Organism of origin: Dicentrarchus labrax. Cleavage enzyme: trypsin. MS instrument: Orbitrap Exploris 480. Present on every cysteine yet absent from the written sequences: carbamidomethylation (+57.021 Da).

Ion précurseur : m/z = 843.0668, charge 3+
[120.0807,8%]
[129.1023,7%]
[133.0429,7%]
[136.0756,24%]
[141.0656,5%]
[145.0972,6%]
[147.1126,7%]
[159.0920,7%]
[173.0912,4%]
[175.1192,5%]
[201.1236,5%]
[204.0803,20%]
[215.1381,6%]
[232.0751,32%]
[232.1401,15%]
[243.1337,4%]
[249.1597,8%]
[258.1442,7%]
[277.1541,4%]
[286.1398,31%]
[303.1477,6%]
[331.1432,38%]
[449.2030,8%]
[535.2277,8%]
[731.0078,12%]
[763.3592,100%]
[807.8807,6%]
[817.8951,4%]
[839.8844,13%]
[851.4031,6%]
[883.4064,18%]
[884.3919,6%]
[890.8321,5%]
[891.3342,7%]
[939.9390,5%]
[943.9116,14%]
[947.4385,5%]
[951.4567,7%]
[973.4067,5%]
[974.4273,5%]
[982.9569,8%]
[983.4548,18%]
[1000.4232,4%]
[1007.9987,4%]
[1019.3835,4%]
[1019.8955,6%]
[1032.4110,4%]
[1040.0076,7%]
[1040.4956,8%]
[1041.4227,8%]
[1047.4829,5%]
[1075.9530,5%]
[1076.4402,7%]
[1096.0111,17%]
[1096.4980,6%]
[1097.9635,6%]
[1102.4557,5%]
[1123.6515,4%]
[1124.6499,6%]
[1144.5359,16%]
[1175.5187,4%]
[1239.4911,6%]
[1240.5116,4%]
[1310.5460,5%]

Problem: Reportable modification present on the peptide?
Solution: Yes, modified as follows: oxidation on M21.

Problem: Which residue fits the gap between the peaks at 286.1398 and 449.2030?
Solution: The gap amounts to 163.0632; the matching residue is tyrosine (Y) at residue mass 163.0633.

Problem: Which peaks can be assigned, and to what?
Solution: 129.1023 y1-H2O, 133.0429 Imm-C(cam), 136.0756 Imm-Y, 147.1126 y1, 258.1442 a3, 286.1398 b3, 449.2030 b4, 807.8807 y15-CH4SO^2, 839.8844 y15^2, 851.4031 y16-CH4SO^2, 883.4064 y16^2, 939.9390 y17^2, 951.4567 y18-CH4SO^2, 973.4067 y8, 983.4548 y18^2, 1007.9987 y19-CH4SO^2, 1040.0076 y19^2, 1102.4557 y9, 1175.5187 y10-CH4SO, 1310.5460 y11

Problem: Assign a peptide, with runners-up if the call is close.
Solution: DGLYLSLSPVTAAHEGEYACM[+15.9949]VK - confident

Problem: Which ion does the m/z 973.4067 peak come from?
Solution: That's y8 at m/z 973.4067, in other words the last 8 residues (GEYACMVK), charge 1+.

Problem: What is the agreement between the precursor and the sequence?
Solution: Calculation gives m/z 843.0663, hence an error of +0.6 ppm.